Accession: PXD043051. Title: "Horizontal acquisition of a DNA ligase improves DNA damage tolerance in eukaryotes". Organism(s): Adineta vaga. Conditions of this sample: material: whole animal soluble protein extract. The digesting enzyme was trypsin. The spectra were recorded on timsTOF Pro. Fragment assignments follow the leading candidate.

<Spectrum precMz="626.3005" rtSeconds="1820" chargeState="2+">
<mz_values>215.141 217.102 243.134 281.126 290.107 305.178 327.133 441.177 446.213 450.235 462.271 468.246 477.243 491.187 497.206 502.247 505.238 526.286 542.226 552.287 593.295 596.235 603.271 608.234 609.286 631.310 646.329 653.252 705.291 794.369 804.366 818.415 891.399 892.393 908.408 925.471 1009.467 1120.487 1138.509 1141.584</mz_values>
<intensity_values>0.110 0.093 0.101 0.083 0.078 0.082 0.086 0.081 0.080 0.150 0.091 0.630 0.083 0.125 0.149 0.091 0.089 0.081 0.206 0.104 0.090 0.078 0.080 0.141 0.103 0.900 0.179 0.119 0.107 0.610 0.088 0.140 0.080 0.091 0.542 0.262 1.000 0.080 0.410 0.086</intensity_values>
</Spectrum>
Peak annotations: 305.178 (y3) | 468.246 (y4) | 631.310 (y5) | 794.369 (y6) | 908.408 (y7) | 1009.467 (y8) | 505.238 (y8^2) | 1138.509 (y9) | 243.134 (b2) | 450.235 (y4-H2O) | 891.399 (y7-NH3) | 1120.487 (y9-H2O) | 603.271 (b5-H2O) | 215.141 (a2) | 327.133 (internal YY) | 441.177 (internal NYY) | 542.226 (internal TNYY)
Rank 1: LETNYYYSAK (confidence 99%)
Modified residues: none | Backbone bonds with an ion: 7 of 9